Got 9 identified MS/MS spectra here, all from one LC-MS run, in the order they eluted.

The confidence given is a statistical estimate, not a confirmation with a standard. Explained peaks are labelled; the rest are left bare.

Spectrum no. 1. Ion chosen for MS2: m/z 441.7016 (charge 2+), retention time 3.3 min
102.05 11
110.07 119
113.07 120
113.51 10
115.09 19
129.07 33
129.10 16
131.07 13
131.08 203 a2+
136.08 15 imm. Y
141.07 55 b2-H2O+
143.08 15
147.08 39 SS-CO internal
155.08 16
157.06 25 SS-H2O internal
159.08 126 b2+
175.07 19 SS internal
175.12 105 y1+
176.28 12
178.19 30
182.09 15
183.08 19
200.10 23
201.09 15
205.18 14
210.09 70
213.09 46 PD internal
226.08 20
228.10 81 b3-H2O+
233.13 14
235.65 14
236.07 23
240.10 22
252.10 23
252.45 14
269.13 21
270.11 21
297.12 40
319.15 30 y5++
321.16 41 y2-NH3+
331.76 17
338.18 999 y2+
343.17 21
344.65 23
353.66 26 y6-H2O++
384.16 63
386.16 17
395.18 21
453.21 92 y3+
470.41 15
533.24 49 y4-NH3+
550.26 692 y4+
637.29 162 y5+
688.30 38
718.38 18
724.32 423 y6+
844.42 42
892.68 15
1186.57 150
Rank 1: GTSSPDYR - 99%
Modifications: none; Monoisotopic mass: 881.3879 Da; Intensity explained: 73%; Cleavages seen: 6 of 7; Measured neutral mass: 881.389 Da; Order taken from the database: G1-T2

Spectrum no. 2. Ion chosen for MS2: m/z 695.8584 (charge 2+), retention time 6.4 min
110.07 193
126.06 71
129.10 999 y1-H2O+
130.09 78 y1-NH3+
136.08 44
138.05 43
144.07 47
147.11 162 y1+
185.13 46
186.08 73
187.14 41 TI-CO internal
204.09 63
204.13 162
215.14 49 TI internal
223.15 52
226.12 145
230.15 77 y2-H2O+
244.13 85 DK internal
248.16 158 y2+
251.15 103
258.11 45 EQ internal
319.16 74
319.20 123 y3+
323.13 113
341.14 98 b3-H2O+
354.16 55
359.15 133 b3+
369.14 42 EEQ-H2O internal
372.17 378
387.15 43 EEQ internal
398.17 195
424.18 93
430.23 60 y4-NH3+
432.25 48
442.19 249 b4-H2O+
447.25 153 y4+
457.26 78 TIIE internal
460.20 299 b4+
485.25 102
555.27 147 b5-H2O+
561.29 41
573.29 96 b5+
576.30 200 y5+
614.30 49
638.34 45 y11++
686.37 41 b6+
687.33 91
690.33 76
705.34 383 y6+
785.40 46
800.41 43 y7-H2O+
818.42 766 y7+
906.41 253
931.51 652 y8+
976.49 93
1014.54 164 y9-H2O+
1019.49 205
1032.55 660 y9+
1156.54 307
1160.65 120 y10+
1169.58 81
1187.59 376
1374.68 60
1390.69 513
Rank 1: DDKTIIEEQATK - 99%
Modifications: none; Monoisotopic mass: 1389.6987 Da; Intensity explained: 59%; Cleavages seen: 11 of 11; Measured neutral mass: 1389.702 Da; Order taken from the database: none

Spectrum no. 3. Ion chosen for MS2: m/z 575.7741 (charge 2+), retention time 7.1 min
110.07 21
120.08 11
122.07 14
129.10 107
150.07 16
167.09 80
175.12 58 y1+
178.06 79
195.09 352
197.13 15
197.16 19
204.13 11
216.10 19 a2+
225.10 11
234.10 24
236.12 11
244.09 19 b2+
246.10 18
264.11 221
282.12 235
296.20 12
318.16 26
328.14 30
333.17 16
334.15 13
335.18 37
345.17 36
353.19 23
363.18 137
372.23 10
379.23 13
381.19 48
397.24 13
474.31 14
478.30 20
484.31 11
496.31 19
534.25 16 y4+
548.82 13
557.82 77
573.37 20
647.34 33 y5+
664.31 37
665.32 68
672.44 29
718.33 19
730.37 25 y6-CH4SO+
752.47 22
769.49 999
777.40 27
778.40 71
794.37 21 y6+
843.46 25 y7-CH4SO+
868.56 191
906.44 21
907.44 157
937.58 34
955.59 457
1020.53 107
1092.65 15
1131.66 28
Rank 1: NELM[Oxidation]LEETR - 90%
Modifications: oxidation on M4; Monoisotopic mass: 1149.5336 Da; Intensity explained: 5%; Cleavages seen: 5 of 8; Measured neutral mass: 1149.534 Da; Order taken from the database: N1-E2, E6-T8

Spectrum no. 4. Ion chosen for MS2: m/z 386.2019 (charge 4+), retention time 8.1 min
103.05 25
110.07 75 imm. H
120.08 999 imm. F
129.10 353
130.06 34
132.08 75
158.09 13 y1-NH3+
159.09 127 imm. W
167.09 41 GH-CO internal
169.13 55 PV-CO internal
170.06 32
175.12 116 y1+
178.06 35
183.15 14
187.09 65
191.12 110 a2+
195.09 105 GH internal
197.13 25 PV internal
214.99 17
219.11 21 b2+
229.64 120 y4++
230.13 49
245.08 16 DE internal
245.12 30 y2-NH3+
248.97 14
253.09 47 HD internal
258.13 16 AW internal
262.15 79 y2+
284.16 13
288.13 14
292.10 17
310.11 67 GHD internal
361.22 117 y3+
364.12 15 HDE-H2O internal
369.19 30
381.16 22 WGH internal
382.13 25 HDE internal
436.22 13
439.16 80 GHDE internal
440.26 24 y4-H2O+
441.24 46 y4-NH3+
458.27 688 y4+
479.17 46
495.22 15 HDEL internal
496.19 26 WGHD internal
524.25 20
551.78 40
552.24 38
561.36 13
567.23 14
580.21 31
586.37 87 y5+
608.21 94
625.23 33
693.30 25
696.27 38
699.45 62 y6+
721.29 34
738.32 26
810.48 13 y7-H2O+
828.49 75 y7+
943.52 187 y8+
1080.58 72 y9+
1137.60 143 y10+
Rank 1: FAWGHDELKPVSR - 99%
Modifications: none; Monoisotopic mass: 1540.7787 Da; Intensity explained: 75%; Cleavages seen: 11 of 12; Measured neutral mass: 1540.778 Da; Order taken from the database: F1-A2

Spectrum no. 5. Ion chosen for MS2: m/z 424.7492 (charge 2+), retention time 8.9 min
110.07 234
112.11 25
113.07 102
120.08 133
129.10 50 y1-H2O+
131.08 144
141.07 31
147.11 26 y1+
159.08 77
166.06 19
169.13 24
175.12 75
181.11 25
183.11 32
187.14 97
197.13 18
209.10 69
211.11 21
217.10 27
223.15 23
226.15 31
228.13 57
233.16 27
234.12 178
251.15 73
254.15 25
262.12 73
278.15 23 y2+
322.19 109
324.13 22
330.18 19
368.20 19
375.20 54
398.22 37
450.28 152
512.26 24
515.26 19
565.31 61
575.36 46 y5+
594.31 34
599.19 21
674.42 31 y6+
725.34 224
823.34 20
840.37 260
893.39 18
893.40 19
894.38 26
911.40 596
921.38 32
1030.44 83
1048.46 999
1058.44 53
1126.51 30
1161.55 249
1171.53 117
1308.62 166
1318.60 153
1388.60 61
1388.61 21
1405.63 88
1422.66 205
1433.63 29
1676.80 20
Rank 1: SSVAILMK - 90%
Modifications: none; Monoisotopic mass: 847.4837 Da; Intensity explained: 3%; Cleavages seen: 4 of 7; Measured neutral mass: 847.484 Da; Order taken from the database: A4-L6
Further peaks fit a co-eluting peptide: GTINFLHADC[Carbamidomethyl]DKFR (4+, m/z 424.21): b2+ 159.08, y1+ 175.12, y2+ 322.19, y3+ 450.28, y4+ 565.31, y5+ 725.34, y6+ 840.37, y7+ 911.40, y8+ 1048.46, y9+ 1161.55, y10+ 1308.62, y11+ 1422.66

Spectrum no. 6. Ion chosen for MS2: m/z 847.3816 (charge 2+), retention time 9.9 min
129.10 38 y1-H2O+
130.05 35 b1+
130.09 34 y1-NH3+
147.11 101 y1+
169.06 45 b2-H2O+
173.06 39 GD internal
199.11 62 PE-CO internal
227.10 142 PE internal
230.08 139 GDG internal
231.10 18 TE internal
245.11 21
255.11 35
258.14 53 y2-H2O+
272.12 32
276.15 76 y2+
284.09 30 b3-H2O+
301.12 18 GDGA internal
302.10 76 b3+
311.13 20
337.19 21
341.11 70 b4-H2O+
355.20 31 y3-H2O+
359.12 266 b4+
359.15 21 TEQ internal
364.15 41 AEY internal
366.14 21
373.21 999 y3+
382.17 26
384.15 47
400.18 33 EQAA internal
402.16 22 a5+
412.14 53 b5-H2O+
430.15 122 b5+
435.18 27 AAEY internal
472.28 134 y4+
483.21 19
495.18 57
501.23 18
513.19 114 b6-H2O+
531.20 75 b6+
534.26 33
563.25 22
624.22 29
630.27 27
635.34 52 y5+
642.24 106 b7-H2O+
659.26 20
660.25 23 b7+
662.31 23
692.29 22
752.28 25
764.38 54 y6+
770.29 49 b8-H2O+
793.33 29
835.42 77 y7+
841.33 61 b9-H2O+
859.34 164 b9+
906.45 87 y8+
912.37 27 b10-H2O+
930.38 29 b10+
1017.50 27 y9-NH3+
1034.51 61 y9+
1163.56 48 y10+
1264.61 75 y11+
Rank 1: [Acetyl]-SGDGATEQAAEYVPEK - 99%
Modifications: acetylation on the N-terminus; Monoisotopic mass: 1692.7479 Da; Intensity explained: 88%; Cleavages seen: 14 of 15; Measured neutral mass: 1692.749 Da; Order taken from the database: G2-D3

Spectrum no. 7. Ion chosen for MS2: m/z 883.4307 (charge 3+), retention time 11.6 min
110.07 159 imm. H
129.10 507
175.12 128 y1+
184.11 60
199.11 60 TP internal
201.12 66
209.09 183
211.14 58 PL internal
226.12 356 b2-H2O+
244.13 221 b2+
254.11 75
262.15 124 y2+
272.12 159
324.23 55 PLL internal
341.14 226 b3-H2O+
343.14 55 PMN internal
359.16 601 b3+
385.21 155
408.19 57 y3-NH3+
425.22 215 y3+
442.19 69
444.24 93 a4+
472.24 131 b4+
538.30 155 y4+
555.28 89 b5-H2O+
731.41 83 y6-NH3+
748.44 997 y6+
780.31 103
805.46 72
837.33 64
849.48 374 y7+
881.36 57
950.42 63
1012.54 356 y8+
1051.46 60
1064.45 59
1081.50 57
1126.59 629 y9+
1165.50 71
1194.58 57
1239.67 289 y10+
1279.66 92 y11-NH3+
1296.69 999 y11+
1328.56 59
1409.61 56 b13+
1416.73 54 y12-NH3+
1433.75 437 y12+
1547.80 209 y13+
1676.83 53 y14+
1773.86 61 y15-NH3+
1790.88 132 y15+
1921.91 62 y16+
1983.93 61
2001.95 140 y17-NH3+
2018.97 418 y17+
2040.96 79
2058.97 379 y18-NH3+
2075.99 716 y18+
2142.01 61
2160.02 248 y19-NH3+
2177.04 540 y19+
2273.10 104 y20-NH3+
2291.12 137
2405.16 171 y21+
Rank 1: DKDLTGPMNENHGLNYTPLLYSR - 98%
Modifications: none; Monoisotopic mass: 2647.2701 Da; Intensity explained: 82%; Cleavages seen: 20 of 22; Measured neutral mass: 2647.270 Da; Order taken from the database: D1-K2, P18-L19

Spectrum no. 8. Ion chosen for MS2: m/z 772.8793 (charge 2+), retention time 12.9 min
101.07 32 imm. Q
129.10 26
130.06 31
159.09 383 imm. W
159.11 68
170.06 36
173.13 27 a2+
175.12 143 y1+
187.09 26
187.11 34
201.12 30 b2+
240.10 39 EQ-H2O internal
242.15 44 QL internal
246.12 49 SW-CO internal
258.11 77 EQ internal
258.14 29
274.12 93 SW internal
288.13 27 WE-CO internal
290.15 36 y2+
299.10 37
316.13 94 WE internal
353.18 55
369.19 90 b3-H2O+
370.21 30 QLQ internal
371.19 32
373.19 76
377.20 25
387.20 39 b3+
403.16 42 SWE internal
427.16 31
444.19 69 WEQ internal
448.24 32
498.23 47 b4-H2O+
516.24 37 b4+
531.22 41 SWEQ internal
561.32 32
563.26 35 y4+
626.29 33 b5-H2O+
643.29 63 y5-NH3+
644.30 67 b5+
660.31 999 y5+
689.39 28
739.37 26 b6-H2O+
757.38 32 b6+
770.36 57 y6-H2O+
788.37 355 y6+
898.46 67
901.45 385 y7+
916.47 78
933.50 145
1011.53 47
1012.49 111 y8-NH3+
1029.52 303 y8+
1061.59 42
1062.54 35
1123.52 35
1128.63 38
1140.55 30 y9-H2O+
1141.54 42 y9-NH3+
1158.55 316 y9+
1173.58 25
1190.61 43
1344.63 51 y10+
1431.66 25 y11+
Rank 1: LSWEQLQPC[Carbamidomethyl]LDR - 99%
Modifications: carbamidomethylation on C9; Monoisotopic mass: 1543.7453 Da; Intensity explained: 79%; Cleavages seen: 10 of 11; Measured neutral mass: 1543.744 Da; Order taken from the database: C9-L10

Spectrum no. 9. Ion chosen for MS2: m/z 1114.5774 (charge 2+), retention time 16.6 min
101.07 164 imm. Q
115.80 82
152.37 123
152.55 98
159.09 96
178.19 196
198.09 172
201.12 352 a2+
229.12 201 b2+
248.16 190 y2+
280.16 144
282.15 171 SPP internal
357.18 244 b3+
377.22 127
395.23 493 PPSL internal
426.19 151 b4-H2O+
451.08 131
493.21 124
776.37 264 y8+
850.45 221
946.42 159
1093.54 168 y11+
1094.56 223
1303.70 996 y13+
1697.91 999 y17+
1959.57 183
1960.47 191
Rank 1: DLQSSPPSLPLGFLGEGDAVTK - 90%
Modifications: none; Monoisotopic mass: 2227.1372 Da; Intensity explained: 66%; Cleavages seen: 7 of 21; Measured neutral mass: 2227.140 Da; Order taken from the database: D1-L2, P6-L9, P10-L11, G12-L14, G15-V20, T21-K22

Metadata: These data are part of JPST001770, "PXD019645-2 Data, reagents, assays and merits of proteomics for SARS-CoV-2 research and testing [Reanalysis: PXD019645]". The study provides deep-scale proteomes of cell lines used in SARS-CoV-2 research (Calu-3, Caco-2, ACE2-transfected A549 and Vero E6) and follows proteome changes in Vero E6 cells on viral infection. It also builds spectral libraries for DIA and PRM assays of SARS-CoV-2 proteins. The protease here was trypsin. Acquisition was done on Orbitrap Fusion Lumos.